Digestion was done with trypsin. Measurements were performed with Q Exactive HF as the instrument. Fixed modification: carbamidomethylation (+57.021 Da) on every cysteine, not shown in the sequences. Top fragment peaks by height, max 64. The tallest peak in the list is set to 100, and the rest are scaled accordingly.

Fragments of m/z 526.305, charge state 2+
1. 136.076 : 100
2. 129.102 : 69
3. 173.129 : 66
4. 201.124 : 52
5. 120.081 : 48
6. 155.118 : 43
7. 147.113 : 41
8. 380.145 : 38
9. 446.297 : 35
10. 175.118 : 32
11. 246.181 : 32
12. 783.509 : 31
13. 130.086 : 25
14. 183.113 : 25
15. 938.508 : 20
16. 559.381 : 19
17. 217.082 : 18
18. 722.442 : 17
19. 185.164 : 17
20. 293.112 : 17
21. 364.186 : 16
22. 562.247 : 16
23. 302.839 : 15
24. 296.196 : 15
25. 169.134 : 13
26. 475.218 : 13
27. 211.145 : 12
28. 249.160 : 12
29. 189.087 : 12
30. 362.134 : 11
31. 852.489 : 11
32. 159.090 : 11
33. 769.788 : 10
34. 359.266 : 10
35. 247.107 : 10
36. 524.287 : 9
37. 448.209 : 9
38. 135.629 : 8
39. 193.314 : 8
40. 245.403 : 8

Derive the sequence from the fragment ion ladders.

Charge 2+ and m/z 526.305 put the neutral mass of the precursor at 1050.595 Da.

Starting from water plus a proton (19.018), the y series reads from the C-terminus:
y1 147.113: +128.095 = K
y2 246.181: +99.068 = V
y3 359.266: +113.085 = L/I
y4 446.297: +87.031 = S
y5 559.381: +113.084 = L/I
y6 722.442: +163.061 = Y
Gap from the last y ion to MH+: 329.16 = a gap of unknown composition

The steps fix [gap 329.16]YLSLVK, where a mass stands for residues that they leave open. Any L could be I.

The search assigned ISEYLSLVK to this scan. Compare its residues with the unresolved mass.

The gap of 329.16 is ISE, calculated 329.159.
The whole peptide comes to 1050.596 Da, against 1050.595 measured.

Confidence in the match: secure
Peak annotations:
- 129.102: y1-H2O
- 130.086: y1-NH3
- 136.076: immonium Y
- 147.113: y1
- 173.129: a2
- 183.113: b2-H2O
- 189.087: int SE-CO
- 201.124: b2
- 217.082: int SE
- 246.181: y2
- 293.112: int EY
- 359.266: y3
- 362.134: int SEY-H2O
- 364.186: int YLS
- 380.145: int SEY
- 446.297: y4
- 475.218: b4-H2O
- 559.381: y5
- 722.442: y6